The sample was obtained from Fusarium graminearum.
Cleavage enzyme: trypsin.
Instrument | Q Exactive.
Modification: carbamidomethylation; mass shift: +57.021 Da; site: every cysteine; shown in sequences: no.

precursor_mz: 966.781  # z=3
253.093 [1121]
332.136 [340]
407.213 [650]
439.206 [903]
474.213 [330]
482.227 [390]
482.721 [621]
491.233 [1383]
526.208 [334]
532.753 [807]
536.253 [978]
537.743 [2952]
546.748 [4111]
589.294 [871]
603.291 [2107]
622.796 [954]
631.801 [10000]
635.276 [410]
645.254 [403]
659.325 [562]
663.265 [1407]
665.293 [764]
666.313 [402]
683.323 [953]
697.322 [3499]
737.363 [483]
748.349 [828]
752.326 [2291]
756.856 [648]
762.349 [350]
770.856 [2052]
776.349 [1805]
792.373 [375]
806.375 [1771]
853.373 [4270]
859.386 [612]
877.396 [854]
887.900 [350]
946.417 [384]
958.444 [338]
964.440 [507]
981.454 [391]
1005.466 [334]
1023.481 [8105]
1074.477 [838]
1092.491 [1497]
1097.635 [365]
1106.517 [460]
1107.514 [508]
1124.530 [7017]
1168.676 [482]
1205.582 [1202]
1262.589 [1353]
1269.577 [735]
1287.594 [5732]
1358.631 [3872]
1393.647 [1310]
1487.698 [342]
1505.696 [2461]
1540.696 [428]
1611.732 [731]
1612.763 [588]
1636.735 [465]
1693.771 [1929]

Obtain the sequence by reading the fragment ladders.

The precursor at m/z 966.781, charge 3+, has a neutral mass of 2897.321 Da.

y series, read from the C-terminus, beginning at water plus a proton (19.018):
y? 407.213: +388.195 = a gap (residues unknown)
y? 536.253: +129.040 = E
y? 665.293: +129.040 = E
y? 752.326: +87.033 = S
y? 853.373: +101.047 = T
y? 1023.481: +170.108 = perhaps A + V, or G + L/I (order unknown)
y? 1124.530: +101.049 = T
y? 1287.594: +163.064 = Y
y? 1358.631: +71.037 = A
y? 1505.696: +147.065 = F
y? 1636.735: +131.039 = M
y? 1693.771: +57.036 = G
End of the y ladder to MH+: 1204.56 = a gap (residues unknown)

Take a proton (1.007) as the start and read the b series from the N-terminus:
b2 253.093: +252.086 = perhaps D + H (order unknown)
b4 526.208: +273.115 = perhaps C(+57.02) + L/I, or S + W (order unknown)
b5 663.265: +137.057 = H
b6 776.349: +113.084 = L/I
b7 877.396: +101.047 = T
b8 964.440: +87.044 = S
b9 1092.491: +128.051 = Q
b10 1205.582: +113.091 = L/I
b11 1262.589: +57.007 = G
b12 1393.647: +131.058 = M
b13 1540.696: +147.049 = F
b14 1611.732: +71.036 = A

Sequence with mass gaps: [252.086 Da][273.115 Da]HLTSQLGMFAYT[170.108 Da]TSEE[388.195 Da]. Mass does not tell L from I, so L stands for either.

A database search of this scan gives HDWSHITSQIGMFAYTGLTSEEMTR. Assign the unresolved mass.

HD accounts for the 252.086 gap (calc. 252.086).
WS accounts for the 273.115 gap (calc. 273.111).
GL accounts for the 170.108 gap (calc. 170.106).
MTR accounts for the 388.195 gap (calc. 388.189).
The whole peptide comes to 2897.311 Da, against 2897.321 measured.

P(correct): 0.99
Peak labels:
253.093: b2
332.136: b5++
407.213: y3
439.206: b7++
482.721: b8++
526.208: b4
536.253: y4
537.743: b9-H2O++
546.748: b9++
603.291: b10++
622.796: b11-H2O++
631.801: b11++
645.254: b5-H2O
663.265: b5
665.293: y5
697.322: b12++
752.326: y6
762.349: b13-NH3++
770.856: b13++
776.349: b6
806.375: b14++
853.373: y7
859.386: b7-H2O
877.396: b7
887.900: b15++
946.417: b8-H2O
964.440: b8
1005.466: y9-H2O
1023.481: y9
1074.477: b9-H2O
1092.491: b9
1106.517: y10-H2O
1107.514: y10-NH3
1124.530: y10
1205.582: b10
1262.589: b11
1269.577: y11-H2O
1287.594: y11
1358.631: y12
1393.647: b12
1487.698: y13-H2O
1505.696: y13
1540.696: b13
1611.732: b14
1636.735: y14
1693.771: y15